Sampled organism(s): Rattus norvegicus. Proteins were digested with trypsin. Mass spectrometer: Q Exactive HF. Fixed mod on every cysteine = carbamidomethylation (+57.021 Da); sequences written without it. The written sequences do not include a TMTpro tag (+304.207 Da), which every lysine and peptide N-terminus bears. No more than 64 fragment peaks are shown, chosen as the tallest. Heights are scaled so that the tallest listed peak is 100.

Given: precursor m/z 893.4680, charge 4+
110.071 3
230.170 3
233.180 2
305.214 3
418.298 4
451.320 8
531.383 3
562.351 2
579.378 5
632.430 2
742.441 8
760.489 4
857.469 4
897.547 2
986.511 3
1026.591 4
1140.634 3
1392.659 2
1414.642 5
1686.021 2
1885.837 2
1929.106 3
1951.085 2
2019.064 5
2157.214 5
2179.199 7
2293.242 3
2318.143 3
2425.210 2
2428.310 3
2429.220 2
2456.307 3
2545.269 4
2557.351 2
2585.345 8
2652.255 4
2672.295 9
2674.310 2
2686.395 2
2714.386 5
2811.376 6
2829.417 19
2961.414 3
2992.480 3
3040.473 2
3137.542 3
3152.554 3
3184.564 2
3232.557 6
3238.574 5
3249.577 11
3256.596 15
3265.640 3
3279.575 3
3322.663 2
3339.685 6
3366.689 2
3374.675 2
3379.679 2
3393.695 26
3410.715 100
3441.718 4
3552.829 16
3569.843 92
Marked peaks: 2829.417 [b18+], 2585.345 [b16+], 742.441 [y3+], 451.320 [y1+], 2179.199 [b13+], 2811.376 [y17+], 579.378 [y2+], 2714.386 [b17+], 2545.269 [y15+], 760.489 [b4+], 418.298 [b1+], 857.469 [y4+], 1026.591 [b6+], 110.071 [immonium H], 2293.242 [b14+], 2456.307 [b15+], 986.511 [y5+], 305.214 [tag ion], 2318.143 [y13+], 2992.480 [b19+], 1140.634 [b7+], 2428.310 [a15+], 531.383 [b2+], 1929.106 [b11+], 562.351 [y2-NH3+], 3040.473 [y19+], 897.547 [b5+], 1392.659 [y8+], 2557.351 [a16+], 2674.310 [y16+], 1686.021 [b9+], 632.430 [b3+], 1885.837 [y12+], 2686.395 [a17+]
Call: LLTQHENIKNEIDNYEEDYQK with a sodium ion in place of a proton (+21.982 Da); the site is not settled
Assignment confidence: fairly high
Could also be: nothing close
Protein match: Spectrin beta chain (Sptbn1, A6JQC5)
Organism: Rattus norvegicus